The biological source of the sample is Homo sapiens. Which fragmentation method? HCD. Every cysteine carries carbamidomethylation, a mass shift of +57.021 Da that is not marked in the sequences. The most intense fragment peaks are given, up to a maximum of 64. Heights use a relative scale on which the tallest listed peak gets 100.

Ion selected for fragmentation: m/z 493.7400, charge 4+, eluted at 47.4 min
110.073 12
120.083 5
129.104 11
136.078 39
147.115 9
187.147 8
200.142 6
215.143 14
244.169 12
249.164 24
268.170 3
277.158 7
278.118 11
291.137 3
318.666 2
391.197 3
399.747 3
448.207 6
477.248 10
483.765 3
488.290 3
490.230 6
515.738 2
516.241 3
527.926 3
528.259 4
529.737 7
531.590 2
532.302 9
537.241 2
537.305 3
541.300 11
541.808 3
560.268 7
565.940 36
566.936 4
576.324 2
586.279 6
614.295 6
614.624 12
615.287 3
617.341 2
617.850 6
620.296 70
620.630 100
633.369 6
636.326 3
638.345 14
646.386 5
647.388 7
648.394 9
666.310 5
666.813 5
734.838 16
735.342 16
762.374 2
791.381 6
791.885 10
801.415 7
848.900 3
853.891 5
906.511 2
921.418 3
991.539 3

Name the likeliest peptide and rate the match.
LYNLHDMFHYTSTTTK [very strong]

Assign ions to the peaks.
y1 = 147.115, y6 = 638.345, y7 = 801.415, y11^2+ = 666.310, y12^2+ = 734.838, y12^3+ = 490.230, y13^2+ = 791.381, y13^3+ = 527.926, y14^3+ = 565.940, y15^3+ = 620.296, b2 = 277.158, b9^2+ = 586.279, y1-H2O = 129.104, y15-NH3^2+ = 921.418, b14-H2O^2+ = 853.891, a2 = 249.164, int. YN = 278.118, int. FHY = 448.207, immonium H = 110.073, immonium F = 120.083, immonium Y = 136.078, y13^3+ M+1 = 528.259, y15^3+ M+1 = 620.630, y11^2+ M+1 = 666.813, y12^2+ M+1 = 735.342, y13^2+ M+1 = 791.885

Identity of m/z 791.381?
Peak at m/z 791.381, assigned y13^2+: the last 13 residues (LHDMFHYTSTTTK), charge 2+.

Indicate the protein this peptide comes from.
Neuroligin-3 (NLGN3, Q9NZ94), residues 631 to 646.

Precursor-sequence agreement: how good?
Using the theoretical m/z of 493.7372, one obtains an error of +5.7 ppm.